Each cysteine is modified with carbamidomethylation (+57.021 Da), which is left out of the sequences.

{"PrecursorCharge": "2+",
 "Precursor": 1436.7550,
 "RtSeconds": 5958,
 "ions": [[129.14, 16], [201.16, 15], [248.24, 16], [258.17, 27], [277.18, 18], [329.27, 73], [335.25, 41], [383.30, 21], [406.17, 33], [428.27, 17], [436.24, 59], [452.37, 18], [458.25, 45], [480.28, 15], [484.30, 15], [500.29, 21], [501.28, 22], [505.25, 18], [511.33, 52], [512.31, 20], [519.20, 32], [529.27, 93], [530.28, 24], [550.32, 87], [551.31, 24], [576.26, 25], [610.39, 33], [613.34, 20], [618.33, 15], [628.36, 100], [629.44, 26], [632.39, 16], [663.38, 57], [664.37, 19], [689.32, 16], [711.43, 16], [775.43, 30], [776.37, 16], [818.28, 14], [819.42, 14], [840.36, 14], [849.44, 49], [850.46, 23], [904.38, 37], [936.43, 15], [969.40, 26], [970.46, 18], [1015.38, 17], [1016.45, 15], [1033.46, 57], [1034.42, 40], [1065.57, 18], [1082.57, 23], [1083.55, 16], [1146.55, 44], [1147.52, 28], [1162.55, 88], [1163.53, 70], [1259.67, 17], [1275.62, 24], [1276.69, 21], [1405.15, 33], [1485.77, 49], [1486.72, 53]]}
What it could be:
1. SLQEAVM[Oxidation]EEIIKPILPSEWLNTSTK 99%
Modifications: oxidation on M7
Elemental formula: C128H210N30O42S
Calculated mass: 2871.4940 Da
Mass error: +0.5 ppm
Bond coverage: 20 of 24
Stretches of unproven order: S1-L2, P13-I14, S17-E18, T24-K25
Peak assignments:
y2: 248.24
y3: 335.25
y4: 436.24
y5: 550.32
y6: 663.38
y7: 849.44
y9: 1065.57
y10: 1162.55
y11: 1275.62
y13: 1485.77
b2: 201.16
b3: 329.27
b4: 458.25
b5: 529.27
b6: 628.36
b7: 775.43
b8: 904.38
b9: 1033.46
b10: 1146.55
b11: 1259.67
y1-H2O: 129.14
b5-H2O: 511.33
b6-H2O: 610.39
b9-H2O: 1015.38
a5: 501.28
b5 iso1: 530.28
y5 iso1: 551.31
b6 iso1: 629.44
y6 iso1: 664.37
b7 iso1: 776.37
y7 iso1: 850.46
b9 iso1: 1034.42
b10 iso1: 1147.52
y10 iso1: 1163.53
y11 iso1: 1276.69
y13 iso1: 1486.72

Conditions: The sample was sourced from Salmonella phage SPN3US. Conditions of this sample: material: cells; medium: M9CA medium with glucose. The proteins were cleaved with trypsin. The mass spectrometer used for acquisition was Orbitrap Fusion Lumos. Expect fragment mass errors of up to 0.5 m/z.